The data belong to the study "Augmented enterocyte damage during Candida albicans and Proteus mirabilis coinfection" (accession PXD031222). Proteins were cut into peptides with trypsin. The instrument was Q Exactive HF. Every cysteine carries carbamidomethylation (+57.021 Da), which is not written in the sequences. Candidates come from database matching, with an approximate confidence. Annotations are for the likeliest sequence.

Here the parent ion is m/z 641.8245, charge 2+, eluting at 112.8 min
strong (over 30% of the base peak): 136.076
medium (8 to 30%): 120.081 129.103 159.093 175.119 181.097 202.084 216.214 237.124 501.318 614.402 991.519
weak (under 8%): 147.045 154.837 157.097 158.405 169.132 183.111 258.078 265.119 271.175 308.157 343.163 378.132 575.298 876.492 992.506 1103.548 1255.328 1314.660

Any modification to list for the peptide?
None.

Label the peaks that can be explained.
175.119: y1 +R | 501.318: y4 +NVL | 614.402: y5 +I | 876.492: y7 +FD | 991.519: y8 +D | 271.175: y2-NH3 | 343.163: int. DIN | 378.132: int. DFD | 120.081: Imm-F | 136.076: Imm-Y

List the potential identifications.
YQDFDINVLR (confidence 99%)

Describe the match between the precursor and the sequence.
Calc. m/z 641.8250, error -0.7 ppm.

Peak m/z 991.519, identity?
It is y8 at m/z 991.519: the last 8 residues (DFDINVLR), charge 1+.